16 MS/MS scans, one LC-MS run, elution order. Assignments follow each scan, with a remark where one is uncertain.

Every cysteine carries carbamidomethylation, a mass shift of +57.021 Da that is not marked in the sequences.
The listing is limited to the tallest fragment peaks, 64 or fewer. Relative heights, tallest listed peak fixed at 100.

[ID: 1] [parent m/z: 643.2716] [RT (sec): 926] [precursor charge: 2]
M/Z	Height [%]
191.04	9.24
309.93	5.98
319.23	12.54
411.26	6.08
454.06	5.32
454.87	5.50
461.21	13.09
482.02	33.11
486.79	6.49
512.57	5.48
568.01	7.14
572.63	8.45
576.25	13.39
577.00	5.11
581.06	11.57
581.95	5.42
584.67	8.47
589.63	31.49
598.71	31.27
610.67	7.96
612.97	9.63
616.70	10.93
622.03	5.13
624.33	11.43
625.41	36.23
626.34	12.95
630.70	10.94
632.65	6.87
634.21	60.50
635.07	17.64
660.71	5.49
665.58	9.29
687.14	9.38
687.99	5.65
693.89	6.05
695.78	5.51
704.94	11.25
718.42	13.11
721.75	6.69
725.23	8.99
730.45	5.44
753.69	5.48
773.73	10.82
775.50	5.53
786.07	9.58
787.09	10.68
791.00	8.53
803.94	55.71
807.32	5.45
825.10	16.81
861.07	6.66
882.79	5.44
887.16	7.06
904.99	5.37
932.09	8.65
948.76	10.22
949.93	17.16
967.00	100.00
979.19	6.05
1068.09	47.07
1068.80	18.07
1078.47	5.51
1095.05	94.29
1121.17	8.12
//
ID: GCNEEDVYKTA
Conf.: very strong, 99%
Competing matches: none close
Precursor neutral mass: 1284.529 Da; Specificity: one end was not made by the enzyme
Peak labels: 967.00 b8, 1095.05 b9, 634.21 prec-18^2+, 803.94 b7, 1068.09 y9, 482.02 y4, 598.71 b10^2+, 949.93 b8-17, 825.10 y7, 581.06 y5, 704.94 b6, 787.09 b7-17, 786.07 b7-18, 191.04 y2, 581.95 y5 iso1

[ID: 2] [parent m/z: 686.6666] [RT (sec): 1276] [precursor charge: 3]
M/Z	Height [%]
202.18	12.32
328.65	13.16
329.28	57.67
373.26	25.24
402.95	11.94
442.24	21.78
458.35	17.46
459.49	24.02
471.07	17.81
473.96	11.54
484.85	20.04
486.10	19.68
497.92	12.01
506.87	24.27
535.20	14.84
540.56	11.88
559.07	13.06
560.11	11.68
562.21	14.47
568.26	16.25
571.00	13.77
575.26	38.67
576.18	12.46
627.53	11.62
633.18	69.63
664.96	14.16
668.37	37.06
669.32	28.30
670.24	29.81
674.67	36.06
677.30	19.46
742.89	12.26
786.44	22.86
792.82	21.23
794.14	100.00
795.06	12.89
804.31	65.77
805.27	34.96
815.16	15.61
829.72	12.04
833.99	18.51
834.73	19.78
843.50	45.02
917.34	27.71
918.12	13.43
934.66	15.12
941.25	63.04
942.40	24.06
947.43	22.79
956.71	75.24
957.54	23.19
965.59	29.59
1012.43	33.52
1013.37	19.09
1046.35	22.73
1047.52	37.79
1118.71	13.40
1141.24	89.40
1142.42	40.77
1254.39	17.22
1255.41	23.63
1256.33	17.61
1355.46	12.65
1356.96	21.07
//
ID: RNM(diox)TGSDFAEITKTTPEK
Conf.: strong, 85%
Competing matches: none of these [very weak, 15%]
Precursor neutral mass: 2056.978 Da
Peak labels: 794.14 b7, 1141.24 b10, 956.71 b17^2+, 633.18 y11^2+, 804.31 y7, 941.25 b8, 843.50 b15^2+, 1142.42 b10 iso1, 575.26 y5, 805.27 y7 iso1, 1012.43 b9, 917.34 y8, 373.26 y3 or y10^3+, 506.87 b9^2+, 942.40 b8 iso1, 947.43 b17-18^2+, 1046.35 y9, 792.82 b14^2+, 1013.37 b9 iso1, 471.07 b8^2+, 1254.39 b11, 535.20 b4, 562.21 b10-18^2+, 571.00 b10^2+, 559.07 y10^2+, 795.06 b7 iso1, 1355.46 b12, 576.18 y5 iso1, 627.53 b11^2+, 473.96 y4

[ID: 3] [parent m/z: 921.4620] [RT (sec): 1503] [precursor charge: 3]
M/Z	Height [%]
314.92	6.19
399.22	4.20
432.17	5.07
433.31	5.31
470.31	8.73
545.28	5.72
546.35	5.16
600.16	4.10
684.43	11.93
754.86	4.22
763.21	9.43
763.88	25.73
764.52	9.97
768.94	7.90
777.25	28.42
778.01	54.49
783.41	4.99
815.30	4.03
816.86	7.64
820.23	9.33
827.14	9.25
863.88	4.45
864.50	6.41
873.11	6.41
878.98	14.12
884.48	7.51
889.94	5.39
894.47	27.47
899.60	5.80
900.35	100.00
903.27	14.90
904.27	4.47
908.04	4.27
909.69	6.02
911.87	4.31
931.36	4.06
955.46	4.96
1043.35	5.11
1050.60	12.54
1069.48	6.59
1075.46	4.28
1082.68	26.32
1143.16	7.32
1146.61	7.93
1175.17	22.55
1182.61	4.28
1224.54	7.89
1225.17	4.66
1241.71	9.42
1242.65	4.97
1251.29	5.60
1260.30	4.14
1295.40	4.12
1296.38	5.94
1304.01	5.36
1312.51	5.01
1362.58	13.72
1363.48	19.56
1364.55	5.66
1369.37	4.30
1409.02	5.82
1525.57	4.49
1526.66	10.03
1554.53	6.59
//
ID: SNIVGKPM(ox)SIM(diox)LMNENATVTIAHSR
Conf.: very weak, 35%
Competing matches: SNIVGKPMSIM(diox)LM(ox)NENATVTIAHSR [very weak, 30%]; SNIVGKPM(diox)SIMLM(ox)NENATVTIAHSR [very weak, 20%]
Precursor neutral mass: 2761.364 Da
Peak labels (first sequence): 778.01 y21-18^3+, 1082.68 y19^2+, 1175.17 y21^2+, 684.43 y6, 470.31 y4, 1146.61 y20^2+, 884.48 y8, 1069.48 y10, 1251.29 b23^2+, 1312.51 y12, 783.41 y7, 955.46 y9, 1182.61 b22^2+, 399.22 y3

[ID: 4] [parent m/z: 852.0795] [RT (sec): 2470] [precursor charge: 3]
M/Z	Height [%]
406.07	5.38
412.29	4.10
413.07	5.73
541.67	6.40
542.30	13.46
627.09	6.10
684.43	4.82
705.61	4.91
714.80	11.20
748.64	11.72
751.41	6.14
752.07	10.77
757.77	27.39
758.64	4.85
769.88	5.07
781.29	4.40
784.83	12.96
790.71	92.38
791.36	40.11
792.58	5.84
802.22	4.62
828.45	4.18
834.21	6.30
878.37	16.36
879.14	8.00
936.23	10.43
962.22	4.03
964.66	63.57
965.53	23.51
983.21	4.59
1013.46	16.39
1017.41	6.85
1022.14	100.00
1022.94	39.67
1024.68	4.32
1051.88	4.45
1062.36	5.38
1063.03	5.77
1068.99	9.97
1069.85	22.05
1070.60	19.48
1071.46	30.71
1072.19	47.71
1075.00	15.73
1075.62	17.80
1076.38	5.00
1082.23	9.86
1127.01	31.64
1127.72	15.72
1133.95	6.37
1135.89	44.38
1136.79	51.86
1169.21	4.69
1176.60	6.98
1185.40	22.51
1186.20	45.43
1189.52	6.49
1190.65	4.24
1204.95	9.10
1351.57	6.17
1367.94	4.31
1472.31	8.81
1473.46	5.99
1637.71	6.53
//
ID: ALVEVDGDMEKAVDYLREN(deam)GMAK
Conf.: strong, 95%
Competing matches: none close
Precursor neutral mass: 2553.217 Da
Peak labels: 1022.14 y18^2+, 790.71 y21^3+, 964.66 y17^2+, 1135.89 y20^2+, 1127.01 y20-18^2+, 1071.46 y19^2+, 757.77 y20^3+, 1185.40 y21^2+, 878.37 y15^2+, 1075.00 b19^2+, 784.83 y21-18^3+, 748.64 y13^2+, 714.80 y19^3+, 752.07 y20-18^3+ or y20-17^3+, 936.23 y16^2+, 1204.95 b22^2+, 1176.60 y21-18^2+, 1017.41 b18^2+, 413.07 b4, 406.07 y4, 1169.21 b21^2+, 781.29 b8-18, 828.45 y22^3+

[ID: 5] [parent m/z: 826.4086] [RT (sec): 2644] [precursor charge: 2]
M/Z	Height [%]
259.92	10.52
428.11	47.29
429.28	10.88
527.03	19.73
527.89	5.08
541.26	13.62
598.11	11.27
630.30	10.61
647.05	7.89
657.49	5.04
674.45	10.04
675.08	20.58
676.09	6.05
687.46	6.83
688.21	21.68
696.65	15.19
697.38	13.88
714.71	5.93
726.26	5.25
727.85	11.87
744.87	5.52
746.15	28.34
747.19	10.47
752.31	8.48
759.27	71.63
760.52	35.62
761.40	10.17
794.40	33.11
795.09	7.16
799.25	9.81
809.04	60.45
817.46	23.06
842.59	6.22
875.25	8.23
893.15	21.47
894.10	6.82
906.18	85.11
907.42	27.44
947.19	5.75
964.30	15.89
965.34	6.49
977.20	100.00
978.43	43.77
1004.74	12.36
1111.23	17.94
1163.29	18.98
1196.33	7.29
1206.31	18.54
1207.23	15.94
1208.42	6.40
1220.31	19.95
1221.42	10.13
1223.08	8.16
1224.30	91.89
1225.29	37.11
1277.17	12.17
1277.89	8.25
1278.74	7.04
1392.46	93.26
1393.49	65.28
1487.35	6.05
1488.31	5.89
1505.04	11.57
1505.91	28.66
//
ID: MQN(deam)GGWAFAM(ox)IPAIK
Conf.: strong, 90%
Competing matches: none close
Precursor neutral mass: 1650.803 Da
Peak labels: 977.20 y9, 1392.46 y13 or b13, 1224.30 b11, 906.18 y8, 759.27 y7, 428.11 y4, 1225.29 b11 iso1, 760.52 y14^2+, 746.15 b7, 817.46 prec-18^2+, 688.21 y6, 893.15 b8, 675.08 b6, 1206.31 b11-18, 1111.23 b10, 1207.23 b11-18 iso1, 964.30 b9, 696.65 y13^2+, 541.26 y5, 429.28 y4 iso1, 259.92 b2 or y2, 747.19 b7 iso1, 875.25 b8-18, 647.05 a6, 1196.33 a11, 894.10 b8 iso1, 965.34 b9 iso1, 676.09 b6 iso1, 1487.35 b14-18, 1488.31 b14-18 iso1, 947.19 b9-17

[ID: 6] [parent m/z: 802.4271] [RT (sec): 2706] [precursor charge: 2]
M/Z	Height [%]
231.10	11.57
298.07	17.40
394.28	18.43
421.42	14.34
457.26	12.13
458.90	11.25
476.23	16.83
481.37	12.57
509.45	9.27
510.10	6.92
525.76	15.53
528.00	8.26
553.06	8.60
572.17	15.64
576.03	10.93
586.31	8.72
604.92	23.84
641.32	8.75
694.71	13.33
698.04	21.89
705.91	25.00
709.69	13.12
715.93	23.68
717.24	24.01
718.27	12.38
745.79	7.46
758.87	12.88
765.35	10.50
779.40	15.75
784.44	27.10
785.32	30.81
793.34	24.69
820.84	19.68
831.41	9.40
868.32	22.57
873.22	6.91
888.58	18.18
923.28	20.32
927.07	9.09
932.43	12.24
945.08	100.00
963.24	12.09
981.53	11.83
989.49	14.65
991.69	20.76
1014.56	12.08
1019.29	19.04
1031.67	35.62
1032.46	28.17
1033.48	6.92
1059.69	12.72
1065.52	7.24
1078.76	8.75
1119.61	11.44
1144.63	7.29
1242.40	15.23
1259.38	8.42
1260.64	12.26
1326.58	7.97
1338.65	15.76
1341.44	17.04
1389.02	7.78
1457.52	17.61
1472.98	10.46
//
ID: ITEDLSGGILQ(deam)DLTK
Conf.: strong, 95%
Competing matches: none close
Precursor neutral mass: 1602.840 Da
Peak labels: 945.08 y9, 793.34 prec-18^2+, 604.92 y5, 868.32 b9-18, 698.04 b7-18, 888.58 y8, 1457.52 b14, 476.23 y4, 1338.65 b13-18, 572.17 b5, 1260.64 y12, 458.90 b4, 831.41 y7, 641.32 b6-18, 745.79 y14^2+

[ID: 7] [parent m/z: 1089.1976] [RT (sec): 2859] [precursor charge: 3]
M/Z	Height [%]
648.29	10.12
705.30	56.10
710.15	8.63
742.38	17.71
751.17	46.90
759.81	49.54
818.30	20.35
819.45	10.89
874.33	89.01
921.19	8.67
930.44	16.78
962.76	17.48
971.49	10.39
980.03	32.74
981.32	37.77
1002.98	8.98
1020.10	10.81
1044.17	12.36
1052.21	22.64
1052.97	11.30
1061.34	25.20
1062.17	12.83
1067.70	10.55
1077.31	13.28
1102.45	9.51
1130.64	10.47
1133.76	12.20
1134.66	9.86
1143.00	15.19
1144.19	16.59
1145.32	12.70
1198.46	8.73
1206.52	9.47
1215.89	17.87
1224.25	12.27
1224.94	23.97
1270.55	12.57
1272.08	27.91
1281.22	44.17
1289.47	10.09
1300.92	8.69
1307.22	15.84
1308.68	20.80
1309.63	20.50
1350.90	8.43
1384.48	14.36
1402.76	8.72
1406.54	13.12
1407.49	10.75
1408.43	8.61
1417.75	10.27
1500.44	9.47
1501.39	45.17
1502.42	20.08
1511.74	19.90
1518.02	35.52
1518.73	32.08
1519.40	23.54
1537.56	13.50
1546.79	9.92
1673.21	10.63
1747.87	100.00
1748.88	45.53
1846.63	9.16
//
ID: QN(deam)GVVIDKYEASNVPEDVYYYLGTDSLGR
Conf.: moderate, 75%
Competing matches: QNGVVIDKYEASN(deam)VPEDVYYYLGTDSLGR [very weak, 15%]; Q(deam)NGVVIDKYEASNVPEDVYYYLGTDSLGR [very weak, 5%]
Precursor neutral mass: 3264.571 Da
Peak labels (first sequence): 1747.87 y15, 874.33 y15^2+, 705.30 y7, 759.81 b14^2+, 1748.88 y15 iso1, 1281.22 b22^2+, 981.32 y9 or y17^2+, 1518.02 b27^2+, 980.03 b18^2+, 1518.73 b14, 1272.08 b22-18^2+, 1061.34 b19^2+, 1224.94 b21^2+, 818.30 y8, 1511.74 y27^2+, 930.44 b17^2+, 1143.00 b20^2+, 1384.48 y24^2+, 1406.54 y12, 1270.55 y22^2+, 819.45 y8 iso1, 1407.49 y12 iso1, 1417.75 b25^2+, 648.29 y6, 1206.52 y21^2+, 710.15 b13^2+ or b7-17

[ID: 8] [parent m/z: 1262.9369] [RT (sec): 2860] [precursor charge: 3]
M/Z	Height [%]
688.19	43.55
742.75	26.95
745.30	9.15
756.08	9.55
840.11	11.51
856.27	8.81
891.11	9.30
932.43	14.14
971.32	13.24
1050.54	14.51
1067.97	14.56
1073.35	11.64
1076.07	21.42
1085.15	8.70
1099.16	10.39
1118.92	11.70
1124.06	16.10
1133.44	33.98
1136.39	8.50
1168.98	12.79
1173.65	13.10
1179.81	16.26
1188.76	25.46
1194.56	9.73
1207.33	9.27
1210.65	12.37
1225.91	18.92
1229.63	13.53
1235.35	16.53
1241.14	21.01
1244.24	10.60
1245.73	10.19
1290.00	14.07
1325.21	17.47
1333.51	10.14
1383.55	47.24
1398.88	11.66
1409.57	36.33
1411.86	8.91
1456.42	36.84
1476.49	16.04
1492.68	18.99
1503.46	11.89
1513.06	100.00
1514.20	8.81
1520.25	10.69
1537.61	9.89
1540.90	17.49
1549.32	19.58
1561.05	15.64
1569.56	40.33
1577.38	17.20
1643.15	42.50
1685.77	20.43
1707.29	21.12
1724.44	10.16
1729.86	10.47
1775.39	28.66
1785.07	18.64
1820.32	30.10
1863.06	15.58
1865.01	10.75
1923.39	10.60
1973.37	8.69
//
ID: ENEQFLLM(ox)DAGANADCKPENIYQFGLLGSYYAK via the M+1 peak
Conf.: very strong, 99%
Competing matches: none close
Precursor neutral mass: 3785.789 Da (M+1 peak)
Peak labels: 1513.06 y27^2+, 1383.55 y25^2+, 688.19 y6, 1643.15 y29^2+, 1569.56 y28^2+ or b28-18^2+, 1456.42 y26^2+, 1409.57 y12, 1133.44 y19^2+, 1820.32 b32^2+, 1707.29 y30^2+, 1785.07 b31^2+, 1540.90 b27-18^2+, 1863.06 y16, 932.43 y16^2+, 1290.00 y23^2+, 1229.63 y11-17, 971.32 y9, 1168.98 y20^2+, 1136.39 b9

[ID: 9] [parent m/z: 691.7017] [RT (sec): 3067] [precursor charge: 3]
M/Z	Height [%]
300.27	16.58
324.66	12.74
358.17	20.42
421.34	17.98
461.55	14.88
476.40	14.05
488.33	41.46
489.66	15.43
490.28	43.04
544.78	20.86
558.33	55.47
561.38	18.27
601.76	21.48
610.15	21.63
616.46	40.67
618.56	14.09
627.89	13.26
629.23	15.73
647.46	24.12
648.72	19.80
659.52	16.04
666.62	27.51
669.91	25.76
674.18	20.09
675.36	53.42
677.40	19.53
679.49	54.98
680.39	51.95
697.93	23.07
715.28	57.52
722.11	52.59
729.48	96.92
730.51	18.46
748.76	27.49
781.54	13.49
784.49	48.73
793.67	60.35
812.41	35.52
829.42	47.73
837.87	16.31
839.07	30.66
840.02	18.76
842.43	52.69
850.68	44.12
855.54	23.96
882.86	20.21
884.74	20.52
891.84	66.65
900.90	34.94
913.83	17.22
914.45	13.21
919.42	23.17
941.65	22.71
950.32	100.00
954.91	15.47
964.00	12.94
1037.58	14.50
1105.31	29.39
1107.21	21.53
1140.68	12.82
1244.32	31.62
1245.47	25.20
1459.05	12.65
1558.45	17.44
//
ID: FGN(deam)THALLLFENVQDVVR
Conf.: strong, 90%
Competing matches: none close
Precursor neutral mass: 2072.083 Da
Peak labels: 950.32 b17^2+, 729.48 b13^2+, 793.67 b14^2+, 715.28 y6, 558.33 b10^2+ or b5, 784.49 b14-18^2+, 829.42 y7, 850.68 b15^2+, 488.33 y4, 616.46 y5, 900.90 b16^2+, 666.62 y11^2+, 855.54 b8, 610.15 y10^2+, 358.17 y6^2+, 421.34 b4, 629.23 b6, 964.00 y17^2+

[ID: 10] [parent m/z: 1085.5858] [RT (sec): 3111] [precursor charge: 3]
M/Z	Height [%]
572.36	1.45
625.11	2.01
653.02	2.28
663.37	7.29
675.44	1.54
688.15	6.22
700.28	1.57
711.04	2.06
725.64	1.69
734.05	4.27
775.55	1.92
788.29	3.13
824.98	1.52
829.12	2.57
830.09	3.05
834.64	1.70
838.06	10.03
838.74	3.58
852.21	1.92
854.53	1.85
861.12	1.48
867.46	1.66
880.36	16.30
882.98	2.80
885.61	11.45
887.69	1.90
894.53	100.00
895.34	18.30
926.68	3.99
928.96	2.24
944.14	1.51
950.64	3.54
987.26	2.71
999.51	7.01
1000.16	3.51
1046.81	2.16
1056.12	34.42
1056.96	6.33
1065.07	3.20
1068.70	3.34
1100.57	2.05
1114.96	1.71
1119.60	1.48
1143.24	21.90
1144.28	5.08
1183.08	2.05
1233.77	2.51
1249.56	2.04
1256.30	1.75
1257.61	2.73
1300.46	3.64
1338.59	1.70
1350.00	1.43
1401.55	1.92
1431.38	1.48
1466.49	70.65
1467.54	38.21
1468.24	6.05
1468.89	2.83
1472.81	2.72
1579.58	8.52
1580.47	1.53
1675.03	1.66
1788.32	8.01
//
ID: VLFKEASSKEESLLLLPILPEEYEADYK via the M+1 peak
Conf.: strong, 90%
Competing matches: none close
Precursor neutral mass: 3253.736 Da (M+1 peak)
Peak labels: 894.53 b16^2+, 1466.49 y12, 1467.54 y12 iso1, 1056.12 b19^2+, 1143.24 y9, 885.61 b16-18^2+, 838.06 b15^2+, 1579.58 y13, 999.51 b18^2+, 688.15 b6, 1144.28 y9 iso1, 788.29 y6, 1472.81 b26^2+, 1233.77 b22^2+, 625.11 y5, 1580.47 y13 iso1

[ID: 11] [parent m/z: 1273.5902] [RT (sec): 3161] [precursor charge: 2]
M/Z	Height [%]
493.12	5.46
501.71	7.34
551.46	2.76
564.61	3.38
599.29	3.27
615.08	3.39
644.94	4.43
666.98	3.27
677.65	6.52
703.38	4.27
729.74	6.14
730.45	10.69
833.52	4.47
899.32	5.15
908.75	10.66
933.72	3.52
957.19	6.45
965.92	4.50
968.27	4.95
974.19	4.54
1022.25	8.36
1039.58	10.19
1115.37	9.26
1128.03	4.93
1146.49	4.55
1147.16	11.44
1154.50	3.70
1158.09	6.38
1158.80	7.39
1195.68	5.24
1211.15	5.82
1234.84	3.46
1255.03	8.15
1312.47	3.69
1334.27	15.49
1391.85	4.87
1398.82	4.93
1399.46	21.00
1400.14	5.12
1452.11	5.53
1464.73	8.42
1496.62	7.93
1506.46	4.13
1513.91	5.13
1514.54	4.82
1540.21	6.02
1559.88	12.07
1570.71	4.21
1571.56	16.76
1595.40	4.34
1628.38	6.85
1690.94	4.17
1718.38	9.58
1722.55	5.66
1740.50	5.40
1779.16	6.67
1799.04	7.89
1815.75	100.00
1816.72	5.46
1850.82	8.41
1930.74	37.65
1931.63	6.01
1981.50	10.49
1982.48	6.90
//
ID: IDSWLDPFGDSTGDAYQLAQSMK via the M+1 peak
Conf.: very strong, 99%
Competing matches: none close
Precursor neutral mass: 2545.166 Da (M+1 peak)
Peak labels: 1815.75 y17, 1930.74 y18, 1399.46 y13, 1571.56 y15, 1334.27 b12, 730.45 b6, 908.75 y17^2+, 1981.50 b18, 1039.58 y9, 1718.38 y16, 1115.37 y20^2+, 1850.82 b17-18, 1022.25 y19^2+ or y9-17, 1496.62 y14-18, 1982.48 b18 iso1, 1931.63 y18 iso1, 1722.55 b16-18, 493.12 y4, 1816.72 y17 iso1, 1740.50 b16, 968.27 y8, 1514.54 y14, 1146.49 b10, 974.19 b8, 965.92 y18^2+, 1506.46 b14, 1154.50 y10, 1312.47 y12, 615.08 b5

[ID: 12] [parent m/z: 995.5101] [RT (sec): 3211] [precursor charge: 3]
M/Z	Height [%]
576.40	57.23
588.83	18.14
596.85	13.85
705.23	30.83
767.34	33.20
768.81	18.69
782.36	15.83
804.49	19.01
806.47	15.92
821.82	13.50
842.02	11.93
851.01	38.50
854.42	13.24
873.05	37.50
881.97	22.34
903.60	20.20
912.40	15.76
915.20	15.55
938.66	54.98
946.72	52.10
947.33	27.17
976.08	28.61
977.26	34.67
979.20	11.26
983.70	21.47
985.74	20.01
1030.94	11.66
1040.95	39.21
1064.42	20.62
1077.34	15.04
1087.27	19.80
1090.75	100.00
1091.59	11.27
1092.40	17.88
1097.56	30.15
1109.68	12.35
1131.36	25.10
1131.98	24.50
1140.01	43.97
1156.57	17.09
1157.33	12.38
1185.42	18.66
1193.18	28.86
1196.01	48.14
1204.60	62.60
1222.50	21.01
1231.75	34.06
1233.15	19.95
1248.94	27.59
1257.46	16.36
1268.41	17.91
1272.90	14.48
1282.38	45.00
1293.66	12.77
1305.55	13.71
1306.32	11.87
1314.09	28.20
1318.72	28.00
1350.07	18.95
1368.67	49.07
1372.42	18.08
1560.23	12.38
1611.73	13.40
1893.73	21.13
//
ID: AGDLIGKGHDLDEVLNNMGMVVEGVATTK via the M+1 peak
Conf.: very strong, 99%
Competing matches: none close
Precursor neutral mass: 2983.508 Da (M+1 peak)
Peak labels: 1090.75 b21^2+, 1204.60 b23^2+, 576.40 y6, 946.72 b28^3+ or b18^2+, 1368.67 b27^2+, 1282.38 b25^2+, 1140.01 b22^2+, 1040.95 b20^2+, 767.34 b15^2+, 705.23 y7, 1314.09 y25^2+, 1222.50 y12, 903.60 y9, 1233.15 b24^2+, 804.49 y8, 1257.46 y24^2+, 782.36 y15^2+, 596.85 b12^2+, 1293.66 a13

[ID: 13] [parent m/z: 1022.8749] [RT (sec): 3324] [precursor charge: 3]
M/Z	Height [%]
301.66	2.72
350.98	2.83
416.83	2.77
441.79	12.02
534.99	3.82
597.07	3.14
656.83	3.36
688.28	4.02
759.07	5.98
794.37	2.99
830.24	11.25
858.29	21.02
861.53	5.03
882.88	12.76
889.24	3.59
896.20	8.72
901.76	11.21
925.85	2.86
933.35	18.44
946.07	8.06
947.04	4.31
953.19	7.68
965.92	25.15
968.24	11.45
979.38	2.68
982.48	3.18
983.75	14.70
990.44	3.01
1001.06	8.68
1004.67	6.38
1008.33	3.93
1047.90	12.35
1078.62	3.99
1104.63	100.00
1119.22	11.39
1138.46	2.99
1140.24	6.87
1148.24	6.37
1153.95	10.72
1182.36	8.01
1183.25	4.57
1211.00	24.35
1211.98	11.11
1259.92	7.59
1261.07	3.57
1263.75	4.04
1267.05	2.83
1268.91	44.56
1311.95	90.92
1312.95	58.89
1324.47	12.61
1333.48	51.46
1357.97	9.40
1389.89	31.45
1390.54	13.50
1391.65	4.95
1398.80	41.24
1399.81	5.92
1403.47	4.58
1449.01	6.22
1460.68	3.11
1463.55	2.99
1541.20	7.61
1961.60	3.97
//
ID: VAVMEDGGVIEYGSILDIFTKPQNQLTK via the M+1 peak
Conf.: strong, 90%
Competing matches: none close
Precursor neutral mass: 3065.603 Da (M+1 peak)
Peak labels: 1104.63 y19^2+, 1333.48 y24^2+, 1268.91 y23^2+, 1398.80 y25^2+, 1389.89 y25-18^2+, 965.92 y26^3+, 1211.00 y22^2+, 858.29 b9, 983.75 y17^2+, 1324.47 y24-18^2+, 1047.90 y18^2+, 830.24 y14^2+, 901.76 y16^2+, 1153.95 y20^2+, 1182.36 y21^2+, 1263.75 b12, 889.24 y24^3+

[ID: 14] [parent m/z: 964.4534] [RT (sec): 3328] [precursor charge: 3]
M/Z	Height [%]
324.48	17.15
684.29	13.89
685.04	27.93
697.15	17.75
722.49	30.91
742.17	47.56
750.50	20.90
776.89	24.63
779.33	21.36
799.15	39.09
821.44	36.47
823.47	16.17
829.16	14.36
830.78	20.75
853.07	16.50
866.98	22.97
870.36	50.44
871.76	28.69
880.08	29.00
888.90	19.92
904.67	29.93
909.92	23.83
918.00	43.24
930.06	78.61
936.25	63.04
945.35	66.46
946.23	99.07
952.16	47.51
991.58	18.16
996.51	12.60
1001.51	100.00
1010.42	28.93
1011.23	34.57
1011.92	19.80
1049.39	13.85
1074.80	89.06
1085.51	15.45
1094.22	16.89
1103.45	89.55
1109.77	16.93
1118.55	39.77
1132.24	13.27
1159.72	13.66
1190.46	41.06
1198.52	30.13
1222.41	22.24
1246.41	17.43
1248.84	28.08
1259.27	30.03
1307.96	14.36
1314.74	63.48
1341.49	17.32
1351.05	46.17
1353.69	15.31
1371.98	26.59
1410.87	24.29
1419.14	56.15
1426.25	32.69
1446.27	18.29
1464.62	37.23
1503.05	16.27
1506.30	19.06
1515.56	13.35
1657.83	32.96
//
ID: MIQALQNFWADQGCLLMQSYDTEK via the M+1 peak
Conf.: strong, 90%
Competing matches: none close
Precursor neutral mass: 2890.338 Da (M+1 peak)
Peak labels: 1001.51 y8, 946.23 b8, 1103.45 y18^2+, 1074.80 b18^2+, 945.35 b16^2+, 936.25 b16-18^2+, 870.36 y7, 742.17 y6, 1118.55 b19^2+, 799.15 b7, 1011.23 b17^2+, 722.49 y12^2+, 1259.27 y21^2+, 880.08 y15^2+ or b15-18^2+, 888.90 b15^2+, 823.47 b14-18^2+, 1307.96 b22^2+, 1132.24 b9

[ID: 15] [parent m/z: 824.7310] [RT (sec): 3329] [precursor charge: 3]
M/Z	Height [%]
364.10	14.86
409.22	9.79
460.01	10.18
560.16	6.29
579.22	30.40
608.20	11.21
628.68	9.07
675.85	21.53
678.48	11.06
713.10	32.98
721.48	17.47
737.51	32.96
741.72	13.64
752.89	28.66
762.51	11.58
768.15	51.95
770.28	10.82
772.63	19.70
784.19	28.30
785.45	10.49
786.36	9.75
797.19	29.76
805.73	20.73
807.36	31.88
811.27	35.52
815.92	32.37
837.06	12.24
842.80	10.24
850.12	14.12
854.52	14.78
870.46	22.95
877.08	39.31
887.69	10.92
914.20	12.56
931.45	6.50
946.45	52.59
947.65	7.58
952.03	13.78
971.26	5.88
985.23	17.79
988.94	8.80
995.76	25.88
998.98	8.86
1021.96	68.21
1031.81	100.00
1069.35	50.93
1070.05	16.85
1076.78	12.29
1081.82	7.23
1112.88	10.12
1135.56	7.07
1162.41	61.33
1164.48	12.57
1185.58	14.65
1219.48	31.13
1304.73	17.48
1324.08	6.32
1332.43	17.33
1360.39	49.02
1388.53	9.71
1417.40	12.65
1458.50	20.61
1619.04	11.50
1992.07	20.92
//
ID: YGIPTAAYETFEDYEAAVAYVK via the M+1 peak
Conf.: strong, 90%
Competing matches: none close
Precursor neutral mass: 2471.171 Da (M+1 peak)
Peak labels: 1031.81 b19^2+, 1069.35 y19^2+, 811.27 b14^2+, 579.22 y5, 1458.50 b13, 721.48 y7, 850.12 y8, 608.20 b11^2+, 409.22 y3

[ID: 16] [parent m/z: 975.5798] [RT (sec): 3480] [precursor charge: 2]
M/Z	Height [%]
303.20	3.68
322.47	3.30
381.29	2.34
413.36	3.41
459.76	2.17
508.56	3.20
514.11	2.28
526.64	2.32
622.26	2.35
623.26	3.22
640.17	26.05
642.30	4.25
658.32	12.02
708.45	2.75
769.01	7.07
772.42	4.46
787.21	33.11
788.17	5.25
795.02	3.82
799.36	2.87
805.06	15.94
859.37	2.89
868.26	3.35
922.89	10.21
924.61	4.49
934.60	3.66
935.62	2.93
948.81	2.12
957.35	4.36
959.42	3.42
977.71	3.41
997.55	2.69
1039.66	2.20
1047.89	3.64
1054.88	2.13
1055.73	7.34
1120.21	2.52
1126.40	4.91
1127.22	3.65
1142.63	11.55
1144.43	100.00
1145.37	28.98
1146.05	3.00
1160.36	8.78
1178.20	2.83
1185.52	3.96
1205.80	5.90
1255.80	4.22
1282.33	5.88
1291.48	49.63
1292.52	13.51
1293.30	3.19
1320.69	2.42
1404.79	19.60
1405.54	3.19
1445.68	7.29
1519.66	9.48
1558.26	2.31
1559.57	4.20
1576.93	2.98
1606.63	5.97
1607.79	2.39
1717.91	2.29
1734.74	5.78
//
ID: TIGASDLFPIYATLILLK via the M+1 peak
Conf.: very strong, 99%
Competing matches: none close
Precursor neutral mass: 1949.145 Da (M+1 peak)
Peak labels: 1144.43 y10, 1291.48 y11, 787.21 b8-18, 1145.37 y10 iso1, 640.17 b7-18, 1404.79 y12, 805.06 b8, 1292.52 y11 iso1, 658.32 b7, 1519.66 y13, 1160.36 b11-18, 1445.68 b14-18, 1606.63 y14, 1734.74 y16, 788.17 b8-18 iso1, 1126.40 y10-18, 1127.22 y10-18 iso1, 1178.20 b11, 1607.79 y14 iso1

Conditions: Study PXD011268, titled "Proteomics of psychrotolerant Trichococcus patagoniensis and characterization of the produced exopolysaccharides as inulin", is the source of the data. Derived from Trichococcus patagoniensis. The sample: strain: DSM 18806T; material: cells; treatment: growth at 30 °C; extract: French press lysate, in-gel tryptic digest; fraction: gel slice c. Enzyme: trypsin. Acquisition details: instrument LTQ Orbitrap, fragmentation CID. Fragment masses are of low resolution, good to about 0.5 m/z.